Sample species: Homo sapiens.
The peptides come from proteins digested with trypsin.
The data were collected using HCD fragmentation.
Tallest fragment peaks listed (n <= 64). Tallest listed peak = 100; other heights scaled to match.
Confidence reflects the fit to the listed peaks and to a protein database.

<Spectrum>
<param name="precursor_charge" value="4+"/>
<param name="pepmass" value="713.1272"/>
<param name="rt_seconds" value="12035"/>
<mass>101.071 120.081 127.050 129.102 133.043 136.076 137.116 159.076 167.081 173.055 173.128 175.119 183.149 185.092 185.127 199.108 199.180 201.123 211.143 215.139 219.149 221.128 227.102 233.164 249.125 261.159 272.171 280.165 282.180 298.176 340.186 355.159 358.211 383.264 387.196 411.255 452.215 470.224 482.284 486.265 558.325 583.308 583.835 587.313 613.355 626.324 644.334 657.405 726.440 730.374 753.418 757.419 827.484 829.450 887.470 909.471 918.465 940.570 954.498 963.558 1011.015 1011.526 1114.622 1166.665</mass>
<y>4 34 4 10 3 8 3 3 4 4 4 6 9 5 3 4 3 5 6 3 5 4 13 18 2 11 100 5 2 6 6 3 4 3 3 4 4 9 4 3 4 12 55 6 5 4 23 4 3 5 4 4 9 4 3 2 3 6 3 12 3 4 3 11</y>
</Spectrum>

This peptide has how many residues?
It contains 26 residues.

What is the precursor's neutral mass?
First m/z − 1.00728, then × 4: 2848.480 Da.

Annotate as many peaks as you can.
101.071 (immonium Q), 120.081 (immonium F), 159.076 (internal-GT), 167.081 (internal-PS-H2O), 173.055 (b2), 173.128 (internal-SL-CO), 175.119 (y1), 183.149 (internal-PI-CO), 185.092 (internal-PS), 201.123 (internal-SL), 211.143 (internal-PI), 233.164 (internal-LF-CO), 261.159 (internal-LF), 272.171 (y2), 280.165 (internal-PSL-H2O), 298.176 (internal-PSL), 358.211 (internal-PIF), 387.196 (y3), 452.215 (b5-H2O), 470.224 (b5), 486.265 (y4), 558.325 (internal-PSLLF), 583.308 (b6), 587.313 (y5), 613.355 (y11-NH3++), 626.324 (y6-H2O), 644.334 (y6), 730.374 (b7), 757.419 (y7), 829.450 (b8), 909.471 (y16-H2O++), 918.465 (y16++), 1011.015 (y18++), 1114.622 (y10)

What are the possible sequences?
GDPSLLFVNAGM[+15.9949]NQFKPIFLGTVDPR
Conf.: near certain

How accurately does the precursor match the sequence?
Referenced to the computed m/z of 713.1218, the error is +7.5 ppm.

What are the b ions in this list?
b2, b5, b6, b7 and b8.

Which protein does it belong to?
Alanine--tRNA ligase, mitochondrial (AARS2, Q5JTZ9), residues 68 to 93.